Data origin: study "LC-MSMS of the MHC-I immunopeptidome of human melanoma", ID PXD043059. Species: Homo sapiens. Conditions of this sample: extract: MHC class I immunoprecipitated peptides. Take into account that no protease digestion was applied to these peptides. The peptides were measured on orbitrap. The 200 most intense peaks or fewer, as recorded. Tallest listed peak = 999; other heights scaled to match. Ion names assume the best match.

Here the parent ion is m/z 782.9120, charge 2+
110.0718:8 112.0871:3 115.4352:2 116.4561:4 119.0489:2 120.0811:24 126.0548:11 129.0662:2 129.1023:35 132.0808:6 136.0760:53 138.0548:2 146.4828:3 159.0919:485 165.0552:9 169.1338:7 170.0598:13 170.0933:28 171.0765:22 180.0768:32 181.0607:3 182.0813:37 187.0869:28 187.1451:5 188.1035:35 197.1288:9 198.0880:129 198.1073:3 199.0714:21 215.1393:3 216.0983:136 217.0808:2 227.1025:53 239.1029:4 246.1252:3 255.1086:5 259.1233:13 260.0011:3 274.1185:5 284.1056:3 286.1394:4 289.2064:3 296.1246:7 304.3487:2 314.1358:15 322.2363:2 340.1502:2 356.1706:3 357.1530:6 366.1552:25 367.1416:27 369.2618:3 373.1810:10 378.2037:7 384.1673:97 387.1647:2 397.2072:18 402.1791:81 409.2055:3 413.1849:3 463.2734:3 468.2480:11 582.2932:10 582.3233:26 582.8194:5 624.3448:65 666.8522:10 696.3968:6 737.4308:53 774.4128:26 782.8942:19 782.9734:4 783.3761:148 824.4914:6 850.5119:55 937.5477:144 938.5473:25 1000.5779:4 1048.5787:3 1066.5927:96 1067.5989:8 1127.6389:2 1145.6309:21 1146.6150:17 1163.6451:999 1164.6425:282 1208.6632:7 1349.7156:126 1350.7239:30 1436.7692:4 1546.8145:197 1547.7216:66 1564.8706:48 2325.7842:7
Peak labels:
112.0871 imm R-NH3
136.0760 imm Y
159.0919 imm W
182.0813 y1
188.1035 a2
198.0880 b2-H2O
199.0714 b2-NH3
216.0983 b2
217.0808 int. ES
227.1025 int. PE
239.1029 y2
246.1252 int. SW-CO
274.1185 int. SW
296.1246 int. PES-H2O
314.1358 int. PES
340.1502 y3
384.1673 b3-H2O
402.1791 b3
413.1849 int. WPE
468.2480 y4
582.3233 y10++
582.8194 y10++ iso1
624.3448 y5
666.8522 y11-NH3++
737.4308 y6
850.5119 y7
937.5477 y8
938.5473 y8 iso1
1048.5787 y9-H2O
1066.5927 y9
1067.5989 y9 iso1
1145.6309 y10-H2O
1146.6150 y10-NH3
1163.6451 y10
1164.6425 y10 iso1
1208.6632 b10-NH3
1349.7156 y11
1350.7239 y11 iso1
1436.7692 y12
Best match: QSWPESLIRKTGY - very strong
Calculated mass: 1563.8045 Da
Precursor mass error: +3.1 ppm
Matched intensity: 77%
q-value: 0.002
Source protein: Cyclin-A2 (CCNA2, P20248)
Protein's organism: Homo sapiens
Order taken from the database: none